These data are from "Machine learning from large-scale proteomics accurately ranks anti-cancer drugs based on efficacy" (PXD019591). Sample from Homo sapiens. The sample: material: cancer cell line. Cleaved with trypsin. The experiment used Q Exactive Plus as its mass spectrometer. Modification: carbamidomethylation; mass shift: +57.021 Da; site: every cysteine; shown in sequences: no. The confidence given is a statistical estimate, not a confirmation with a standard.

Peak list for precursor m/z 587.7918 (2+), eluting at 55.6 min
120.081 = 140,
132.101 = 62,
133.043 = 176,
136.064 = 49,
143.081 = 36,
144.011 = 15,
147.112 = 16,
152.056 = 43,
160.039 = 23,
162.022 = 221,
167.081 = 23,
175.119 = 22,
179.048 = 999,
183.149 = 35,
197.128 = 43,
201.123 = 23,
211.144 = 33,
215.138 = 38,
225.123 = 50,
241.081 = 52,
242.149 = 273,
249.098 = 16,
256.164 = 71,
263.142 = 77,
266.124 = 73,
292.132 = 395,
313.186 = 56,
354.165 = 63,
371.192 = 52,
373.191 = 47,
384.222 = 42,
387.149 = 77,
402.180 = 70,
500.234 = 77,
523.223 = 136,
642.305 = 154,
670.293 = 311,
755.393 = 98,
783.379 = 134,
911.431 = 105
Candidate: AALQEELQLC
Conf.: almost certain
Mods: only the fixed ones; Chemical formula: C49H83N13O18S; Calculated mass: 1173.5700 Da; Mass error: -0.8 ppm; Share of listed intensity explained: 58%; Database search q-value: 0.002; From protein: Fatty acid synthase (FASN, P49327); Residues: 1132-1141; Organism: Homo sapiens; Cleavage: one end was not made by the enzyme; Residues the ladder does not order: none
Peak labels: 179.048 = y1; 292.132 = y2; 242.149 = internal LQ; 133.043 = imm(C(cam)); 642.305 = b6; 755.393 = b7; 387.149 = internal QEE; 500.234 = internal LQEE; 256.164 = b3; 402.180 = y3-H2O; 313.186 = internal ALQ; 371.192 = internal LQE; 384.222 = b4; 143.081 = b2